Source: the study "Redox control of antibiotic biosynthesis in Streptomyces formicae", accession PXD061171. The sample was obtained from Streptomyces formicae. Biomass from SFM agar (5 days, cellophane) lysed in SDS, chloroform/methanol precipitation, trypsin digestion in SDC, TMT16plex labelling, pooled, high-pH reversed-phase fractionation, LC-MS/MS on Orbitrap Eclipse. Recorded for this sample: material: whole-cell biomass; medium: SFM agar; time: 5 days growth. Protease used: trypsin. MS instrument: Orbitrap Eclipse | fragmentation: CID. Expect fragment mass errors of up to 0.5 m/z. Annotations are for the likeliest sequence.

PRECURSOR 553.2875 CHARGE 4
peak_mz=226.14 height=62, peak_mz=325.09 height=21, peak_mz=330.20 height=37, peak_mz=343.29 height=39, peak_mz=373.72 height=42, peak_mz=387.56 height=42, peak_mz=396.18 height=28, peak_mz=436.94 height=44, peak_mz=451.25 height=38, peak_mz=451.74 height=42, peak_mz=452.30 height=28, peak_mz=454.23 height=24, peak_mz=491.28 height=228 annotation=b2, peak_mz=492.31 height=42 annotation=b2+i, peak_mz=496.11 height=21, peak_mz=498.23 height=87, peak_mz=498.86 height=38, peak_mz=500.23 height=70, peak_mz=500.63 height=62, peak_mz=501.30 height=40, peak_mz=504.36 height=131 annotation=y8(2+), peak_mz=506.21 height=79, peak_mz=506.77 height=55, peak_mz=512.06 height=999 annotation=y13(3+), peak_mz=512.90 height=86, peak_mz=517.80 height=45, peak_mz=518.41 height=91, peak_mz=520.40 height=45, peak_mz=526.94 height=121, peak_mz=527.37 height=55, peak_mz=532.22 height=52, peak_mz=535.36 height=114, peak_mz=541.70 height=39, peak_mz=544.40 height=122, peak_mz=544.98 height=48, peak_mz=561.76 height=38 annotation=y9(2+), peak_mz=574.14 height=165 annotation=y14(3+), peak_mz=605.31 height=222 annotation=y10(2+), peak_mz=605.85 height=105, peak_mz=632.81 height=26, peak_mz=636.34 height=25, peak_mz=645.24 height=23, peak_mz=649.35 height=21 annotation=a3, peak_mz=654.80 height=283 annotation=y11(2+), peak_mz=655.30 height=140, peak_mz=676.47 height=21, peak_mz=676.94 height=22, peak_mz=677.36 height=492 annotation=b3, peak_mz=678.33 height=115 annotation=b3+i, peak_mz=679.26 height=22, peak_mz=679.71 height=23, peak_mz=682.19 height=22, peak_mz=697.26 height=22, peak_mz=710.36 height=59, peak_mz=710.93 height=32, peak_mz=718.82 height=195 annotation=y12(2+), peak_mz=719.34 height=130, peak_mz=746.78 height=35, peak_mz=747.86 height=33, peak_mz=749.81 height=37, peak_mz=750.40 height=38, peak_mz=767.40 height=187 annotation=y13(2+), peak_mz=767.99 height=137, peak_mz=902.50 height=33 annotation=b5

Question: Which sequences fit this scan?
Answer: [TMTpro]-ADWPQVSDHERPLAER [99%]

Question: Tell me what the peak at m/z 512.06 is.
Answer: m/z 512.06 is labelled y13(3+), which refers to the last 13 residues (PQVSDHERPLAER), charge 3+.

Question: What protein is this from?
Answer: Phosphohistidine phosphatase SixA (KY5_1713c, A0A291Q4R7), residues 17 to 32.

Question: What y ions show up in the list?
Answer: y8, y9, y10, y11, y12, y13 and y14.

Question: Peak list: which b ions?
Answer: b2, b3 and b5.